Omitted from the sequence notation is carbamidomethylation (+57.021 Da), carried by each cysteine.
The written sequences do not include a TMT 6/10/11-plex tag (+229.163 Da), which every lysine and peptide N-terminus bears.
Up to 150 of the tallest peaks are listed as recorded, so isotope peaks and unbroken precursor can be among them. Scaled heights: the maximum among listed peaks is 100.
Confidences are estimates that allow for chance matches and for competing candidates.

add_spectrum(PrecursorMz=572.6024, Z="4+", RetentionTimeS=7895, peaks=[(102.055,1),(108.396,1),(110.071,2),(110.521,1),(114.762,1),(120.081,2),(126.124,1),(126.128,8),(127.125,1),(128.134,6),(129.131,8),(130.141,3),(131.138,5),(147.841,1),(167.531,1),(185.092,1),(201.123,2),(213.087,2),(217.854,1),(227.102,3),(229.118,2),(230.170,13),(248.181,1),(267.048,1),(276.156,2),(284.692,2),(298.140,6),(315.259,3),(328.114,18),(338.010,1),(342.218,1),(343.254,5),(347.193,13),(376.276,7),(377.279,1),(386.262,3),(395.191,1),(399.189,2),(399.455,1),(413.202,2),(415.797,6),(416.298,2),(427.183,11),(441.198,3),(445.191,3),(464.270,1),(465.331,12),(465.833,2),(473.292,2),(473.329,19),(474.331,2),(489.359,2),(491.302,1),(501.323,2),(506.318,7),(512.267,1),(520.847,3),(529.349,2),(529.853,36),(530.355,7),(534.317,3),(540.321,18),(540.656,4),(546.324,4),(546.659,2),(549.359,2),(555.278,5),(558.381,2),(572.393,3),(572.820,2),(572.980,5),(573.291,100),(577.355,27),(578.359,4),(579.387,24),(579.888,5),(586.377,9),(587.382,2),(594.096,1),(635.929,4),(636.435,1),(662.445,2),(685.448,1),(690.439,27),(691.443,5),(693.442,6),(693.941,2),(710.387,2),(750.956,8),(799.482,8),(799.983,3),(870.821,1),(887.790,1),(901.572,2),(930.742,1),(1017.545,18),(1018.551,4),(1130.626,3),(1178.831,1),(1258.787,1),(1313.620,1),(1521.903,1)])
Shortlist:
1. IYALPDDLVEVKPK: confident, 99%
Matched intensity: 60% | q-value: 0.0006 | Observed mass: 2286.380 Da | Order not shown by the fragments: none
Annotation: 529.853 is y5 2+ | 690.439 is b4 | 577.355 is b3 | 579.387 is y6 2+ | 473.329 is y2 | 328.114 is internal PDD | 1017.545 is b7 | 230.170 is whole tag | 465.331 is y4 2+ | 586.377 is internal EVK | 799.482 is y10 2+ | 126.128 is tag reporter | 129.131 is tag reporter | 750.956 is y9 2+ | 530.355 is y5 2+ isotope | 506.318 is b2 | 376.276 is y1 | 128.134 is tag reporter | 415.797 is y3 2+ | 693.442 is y8 2+ | 579.888 is y6 2+ isotope | 131.138 is tag reporter | 343.254 is b1 | 691.443 is b4 isotope | 578.359 is b3 isotope | 1018.551 is b7 isotope | 635.929 is y7 2+ | 1130.626 is b8 | 520.847 is y5-H2O 2+ | 315.259 is a1 | 799.983 is y10 2+ isotope | 441.198 is internal LPDD | 130.141 is tag reporter | 213.087 is internal PD | 416.298 is y3 2+ isotope | 549.359 is a3 | 587.382 is internal EVK isotope | 693.941 is y8 2+ isotope | 229.118 is internal DL | 474.331 is y2 isotope | 662.445 is a4 | 201.123 is internal DL-CO | 465.833 is y4 2+ isotope | 685.448 is internal VEVK | 636.435 is y7 2+ isotope | 377.279 is y1 isotope | 185.092 is internal PD-CO | 127.125 is tag reporter | 102.055 is immonium E | 126.124 is tag reporter

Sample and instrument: Sample from Felis catus. Recorded for this sample: material: kidney medulla. Proteins were cut into peptides with trypsin. The peptides were measured on Orbitrap Fusion Lumos.